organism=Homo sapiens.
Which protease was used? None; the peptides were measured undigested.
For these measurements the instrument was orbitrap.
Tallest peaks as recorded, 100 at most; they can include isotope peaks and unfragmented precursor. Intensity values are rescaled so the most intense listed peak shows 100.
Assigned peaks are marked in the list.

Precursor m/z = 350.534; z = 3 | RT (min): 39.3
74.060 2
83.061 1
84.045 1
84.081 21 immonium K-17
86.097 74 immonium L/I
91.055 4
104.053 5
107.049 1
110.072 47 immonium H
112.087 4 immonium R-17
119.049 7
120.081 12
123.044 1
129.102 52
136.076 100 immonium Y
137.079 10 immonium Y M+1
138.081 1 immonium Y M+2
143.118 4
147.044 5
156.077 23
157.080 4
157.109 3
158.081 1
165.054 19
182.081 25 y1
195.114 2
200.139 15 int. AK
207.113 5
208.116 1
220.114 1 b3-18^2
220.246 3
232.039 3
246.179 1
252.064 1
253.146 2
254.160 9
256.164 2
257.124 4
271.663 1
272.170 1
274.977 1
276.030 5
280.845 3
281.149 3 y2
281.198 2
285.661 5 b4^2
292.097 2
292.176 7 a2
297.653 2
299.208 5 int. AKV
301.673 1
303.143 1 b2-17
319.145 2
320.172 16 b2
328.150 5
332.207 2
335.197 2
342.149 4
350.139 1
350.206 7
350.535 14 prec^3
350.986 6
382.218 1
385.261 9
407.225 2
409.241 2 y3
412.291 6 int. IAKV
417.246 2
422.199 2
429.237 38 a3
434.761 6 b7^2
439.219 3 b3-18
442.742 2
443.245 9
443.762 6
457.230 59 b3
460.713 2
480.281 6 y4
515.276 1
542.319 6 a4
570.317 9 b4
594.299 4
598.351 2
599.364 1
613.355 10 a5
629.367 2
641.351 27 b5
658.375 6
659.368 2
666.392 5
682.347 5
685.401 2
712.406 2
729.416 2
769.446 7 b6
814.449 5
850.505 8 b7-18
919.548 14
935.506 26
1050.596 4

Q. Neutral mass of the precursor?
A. 1048.580 Da, from (m/z − 1.00728) × 3.

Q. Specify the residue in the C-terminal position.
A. Y, tyrosine.

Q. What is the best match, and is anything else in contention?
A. RYHIAKVY (0.99)

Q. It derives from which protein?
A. Histidine--tRNA ligase, cytoplasmic (HARS1, P12081), residues 149 to 156.

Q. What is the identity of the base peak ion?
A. The signal at m/z 136.076 is annotated immonium Y: the immonium ion of tyrosine.

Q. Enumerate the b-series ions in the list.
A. b2, b3, b4, b5, b6 and b7.